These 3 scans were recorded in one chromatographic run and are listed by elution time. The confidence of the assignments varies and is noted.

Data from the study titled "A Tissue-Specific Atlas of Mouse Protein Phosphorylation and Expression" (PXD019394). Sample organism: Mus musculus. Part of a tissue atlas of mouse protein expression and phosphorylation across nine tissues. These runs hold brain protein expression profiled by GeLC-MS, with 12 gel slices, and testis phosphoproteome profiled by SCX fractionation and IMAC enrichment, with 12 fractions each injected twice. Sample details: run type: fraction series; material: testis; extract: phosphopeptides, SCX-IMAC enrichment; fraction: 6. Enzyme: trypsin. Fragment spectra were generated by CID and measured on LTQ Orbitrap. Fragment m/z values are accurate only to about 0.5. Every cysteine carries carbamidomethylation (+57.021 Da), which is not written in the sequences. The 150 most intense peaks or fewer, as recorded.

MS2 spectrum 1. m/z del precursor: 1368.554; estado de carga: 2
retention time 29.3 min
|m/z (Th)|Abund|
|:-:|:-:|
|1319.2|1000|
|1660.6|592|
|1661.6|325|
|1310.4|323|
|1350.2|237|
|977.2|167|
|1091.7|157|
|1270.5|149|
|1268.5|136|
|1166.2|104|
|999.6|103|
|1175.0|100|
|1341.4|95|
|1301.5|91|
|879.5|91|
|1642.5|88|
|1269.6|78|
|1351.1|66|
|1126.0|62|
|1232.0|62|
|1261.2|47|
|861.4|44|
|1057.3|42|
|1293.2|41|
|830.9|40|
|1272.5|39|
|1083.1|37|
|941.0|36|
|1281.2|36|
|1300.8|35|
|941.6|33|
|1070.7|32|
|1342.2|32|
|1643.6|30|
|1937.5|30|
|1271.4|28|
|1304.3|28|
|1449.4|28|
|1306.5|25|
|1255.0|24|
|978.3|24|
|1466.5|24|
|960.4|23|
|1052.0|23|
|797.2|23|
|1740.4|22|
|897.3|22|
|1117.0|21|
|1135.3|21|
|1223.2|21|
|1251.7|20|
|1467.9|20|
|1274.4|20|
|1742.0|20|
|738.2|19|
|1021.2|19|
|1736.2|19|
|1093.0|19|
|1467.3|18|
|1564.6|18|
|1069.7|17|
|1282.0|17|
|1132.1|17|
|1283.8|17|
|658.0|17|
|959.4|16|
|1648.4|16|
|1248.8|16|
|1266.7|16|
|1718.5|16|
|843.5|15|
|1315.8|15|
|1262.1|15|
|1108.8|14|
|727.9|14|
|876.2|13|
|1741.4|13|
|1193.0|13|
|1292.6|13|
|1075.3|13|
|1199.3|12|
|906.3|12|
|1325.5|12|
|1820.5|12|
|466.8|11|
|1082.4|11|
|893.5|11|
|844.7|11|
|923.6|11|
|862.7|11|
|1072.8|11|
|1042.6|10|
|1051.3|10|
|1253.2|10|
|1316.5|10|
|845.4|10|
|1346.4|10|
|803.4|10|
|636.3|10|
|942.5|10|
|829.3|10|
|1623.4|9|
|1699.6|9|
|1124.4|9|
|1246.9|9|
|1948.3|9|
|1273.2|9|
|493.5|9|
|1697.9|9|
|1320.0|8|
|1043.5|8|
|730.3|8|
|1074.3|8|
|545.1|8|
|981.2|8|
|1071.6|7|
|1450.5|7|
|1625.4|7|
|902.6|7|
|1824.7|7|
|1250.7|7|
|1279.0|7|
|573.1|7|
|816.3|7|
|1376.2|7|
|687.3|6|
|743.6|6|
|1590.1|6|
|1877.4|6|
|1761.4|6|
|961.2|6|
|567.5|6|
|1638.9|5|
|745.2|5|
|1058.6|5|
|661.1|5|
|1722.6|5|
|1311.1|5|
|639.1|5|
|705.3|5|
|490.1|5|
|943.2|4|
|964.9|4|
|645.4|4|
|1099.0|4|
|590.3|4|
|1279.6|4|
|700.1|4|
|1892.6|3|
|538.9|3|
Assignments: 999.6: y10, 1070.7: y11, 1660.6: y17, 830.9: y17(2+), 1091.7: y21(2+), 1175.0: y22(2+), 1251.7: y13-NH3, 1126.0: y22-H3PO4(2+), 1166.2: y22-H2O(2+), 977.2: b9-H3PO4, 1057.3: b9-H2O, 1449.4: b13-H2O, 1466.5: b14-H3PO4, 1268.5: b12-H3PO4 or y13, 1319.2: p-H3PO4(2+), 978.3: b9-H3PO4+i, 1071.6: y11+i, 1661.6: y17+i
Possible sequences:
1) SSPDS[Phospho]PENT[Phospho]PPPTPTAPSSGSQHSGR as its M+1 isotope (90%)
Protein match: SPT3, SAGA and STAGA complex component (Supt3, B0QZW4)

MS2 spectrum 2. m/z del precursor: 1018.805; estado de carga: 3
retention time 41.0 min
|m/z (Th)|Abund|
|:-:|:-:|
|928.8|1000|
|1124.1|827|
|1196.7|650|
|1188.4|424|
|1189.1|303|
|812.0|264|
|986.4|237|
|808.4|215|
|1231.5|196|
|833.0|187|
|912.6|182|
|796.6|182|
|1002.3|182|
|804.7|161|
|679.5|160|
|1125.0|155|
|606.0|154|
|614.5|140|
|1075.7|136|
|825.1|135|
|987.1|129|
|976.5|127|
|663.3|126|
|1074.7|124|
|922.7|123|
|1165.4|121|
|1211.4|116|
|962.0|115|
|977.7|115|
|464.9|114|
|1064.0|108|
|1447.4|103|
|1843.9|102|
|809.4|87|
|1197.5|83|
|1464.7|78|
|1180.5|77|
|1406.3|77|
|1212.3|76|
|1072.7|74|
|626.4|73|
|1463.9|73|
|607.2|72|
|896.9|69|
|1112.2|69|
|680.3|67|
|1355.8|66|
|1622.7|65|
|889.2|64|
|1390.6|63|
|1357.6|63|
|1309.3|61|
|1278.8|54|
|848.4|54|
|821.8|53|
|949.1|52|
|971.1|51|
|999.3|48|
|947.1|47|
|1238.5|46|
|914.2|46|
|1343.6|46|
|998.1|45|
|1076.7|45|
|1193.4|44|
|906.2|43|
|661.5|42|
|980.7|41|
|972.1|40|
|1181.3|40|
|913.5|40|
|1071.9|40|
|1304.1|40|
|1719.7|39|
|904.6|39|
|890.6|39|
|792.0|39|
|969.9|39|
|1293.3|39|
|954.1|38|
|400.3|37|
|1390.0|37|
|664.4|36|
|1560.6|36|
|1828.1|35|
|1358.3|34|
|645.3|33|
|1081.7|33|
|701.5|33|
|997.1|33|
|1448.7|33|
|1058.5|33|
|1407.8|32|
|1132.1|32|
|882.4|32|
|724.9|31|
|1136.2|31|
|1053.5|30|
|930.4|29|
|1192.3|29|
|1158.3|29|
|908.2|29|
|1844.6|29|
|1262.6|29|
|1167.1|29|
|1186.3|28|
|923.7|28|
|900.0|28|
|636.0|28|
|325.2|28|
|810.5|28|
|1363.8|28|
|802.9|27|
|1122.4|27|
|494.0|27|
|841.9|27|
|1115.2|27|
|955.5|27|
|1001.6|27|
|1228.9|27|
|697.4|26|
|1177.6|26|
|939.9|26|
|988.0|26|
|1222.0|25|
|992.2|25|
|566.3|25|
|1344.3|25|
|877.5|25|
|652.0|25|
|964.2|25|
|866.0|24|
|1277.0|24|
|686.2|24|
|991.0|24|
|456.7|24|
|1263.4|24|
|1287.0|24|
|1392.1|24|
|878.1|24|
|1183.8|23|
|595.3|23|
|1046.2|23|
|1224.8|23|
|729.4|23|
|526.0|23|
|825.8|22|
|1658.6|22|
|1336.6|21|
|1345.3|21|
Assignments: 614.5: y6, 701.5: y7, 928.8: y10, 464.9: y10(2+), 796.6: y17(2+), 825.1: y18(2+), 1188.4: y25(2+), 679.5: b8, 1074.7: b12, 1278.8: b14, 1463.9: b16, 1843.9: b20, 922.7: b20(2+), 1064.0: b23(2+), 680.3: b8+i
Possible sequences:
1) GLP[Oxidation]GPP[Oxidation]GAP[Oxidation]GPQGFQGPPGEPGEP[Oxidation]GGSGPMGPR (30%)
2) GLP[Oxidation]GPP[Oxidation]GAPGPQGFQGPP[Oxidation]GEPGEP[Oxidation]GGSGPMGPR (5%)
The peaks do not settle the modification site.

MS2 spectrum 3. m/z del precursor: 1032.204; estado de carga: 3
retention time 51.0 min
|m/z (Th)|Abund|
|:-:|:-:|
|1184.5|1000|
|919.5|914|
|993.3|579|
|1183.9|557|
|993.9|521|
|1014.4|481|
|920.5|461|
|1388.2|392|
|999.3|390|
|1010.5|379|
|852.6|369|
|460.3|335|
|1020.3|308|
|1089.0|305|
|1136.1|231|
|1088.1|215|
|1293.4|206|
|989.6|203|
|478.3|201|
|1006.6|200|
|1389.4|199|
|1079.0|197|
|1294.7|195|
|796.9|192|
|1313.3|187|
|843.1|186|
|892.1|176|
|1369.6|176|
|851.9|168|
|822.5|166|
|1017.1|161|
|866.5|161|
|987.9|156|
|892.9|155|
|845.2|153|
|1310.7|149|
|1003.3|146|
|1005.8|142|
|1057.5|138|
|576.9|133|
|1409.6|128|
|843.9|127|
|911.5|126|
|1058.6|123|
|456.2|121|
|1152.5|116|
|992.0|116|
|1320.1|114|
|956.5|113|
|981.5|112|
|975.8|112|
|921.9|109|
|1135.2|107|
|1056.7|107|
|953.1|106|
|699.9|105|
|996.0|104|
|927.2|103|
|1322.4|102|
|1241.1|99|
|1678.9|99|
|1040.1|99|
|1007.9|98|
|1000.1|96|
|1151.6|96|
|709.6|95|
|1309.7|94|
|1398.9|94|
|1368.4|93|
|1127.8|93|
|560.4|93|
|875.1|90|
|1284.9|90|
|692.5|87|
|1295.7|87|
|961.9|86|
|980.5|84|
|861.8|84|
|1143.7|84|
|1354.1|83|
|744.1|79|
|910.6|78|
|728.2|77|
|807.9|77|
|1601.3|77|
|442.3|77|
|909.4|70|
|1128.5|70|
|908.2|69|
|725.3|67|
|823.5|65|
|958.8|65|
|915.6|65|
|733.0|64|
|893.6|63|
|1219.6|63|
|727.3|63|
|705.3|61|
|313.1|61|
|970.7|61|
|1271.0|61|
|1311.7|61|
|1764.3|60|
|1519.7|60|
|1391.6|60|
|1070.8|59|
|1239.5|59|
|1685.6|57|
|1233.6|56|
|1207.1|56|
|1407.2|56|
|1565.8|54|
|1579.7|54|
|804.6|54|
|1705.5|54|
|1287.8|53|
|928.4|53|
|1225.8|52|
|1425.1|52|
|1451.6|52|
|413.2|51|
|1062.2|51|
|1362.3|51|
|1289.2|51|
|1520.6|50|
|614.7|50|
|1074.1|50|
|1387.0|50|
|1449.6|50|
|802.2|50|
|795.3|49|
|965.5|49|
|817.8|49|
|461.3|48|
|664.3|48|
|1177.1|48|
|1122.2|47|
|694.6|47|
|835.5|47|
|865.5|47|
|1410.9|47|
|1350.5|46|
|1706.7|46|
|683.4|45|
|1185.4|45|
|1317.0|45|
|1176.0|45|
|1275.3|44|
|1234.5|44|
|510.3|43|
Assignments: 456.2: y4, 725.3: y7, 822.5: y8, 919.5: y9, 460.3: y9(2+), 1006.6: y10, 1409.6: y14, 851.9: y17(2+), 1057.5: y20(2+), 1183.9: y22(2+), 1241.1: y23(2+), 1362.3: y25(2+), 727.3: b7, 980.5: b9, 1391.6: b12, 993.9: b18(2+), 1233.6: b23(2+), 1320.1: b25(2+), 1368.4: b26(2+), 510.3: y5-NH3, 989.6: y10-NH3, 1313.3: y25-H3PO4(2+), 1079.0: b20-H2O(2+), 1310.7: b25-H2O(2+), 843.1: b15(2+) or y17-H2O(2+), 999.3: p-H3PO4(3+), 823.5: y8+i, 920.5: y9+i
Possible sequences:
1) LSGINEIPRPFS[Phospho]PPVTSNTSPPPTAPLAR as its M+1 isotope (95%)
Protein match: F-BAR domain only protein 2 (Fcho2, Q3UQN2)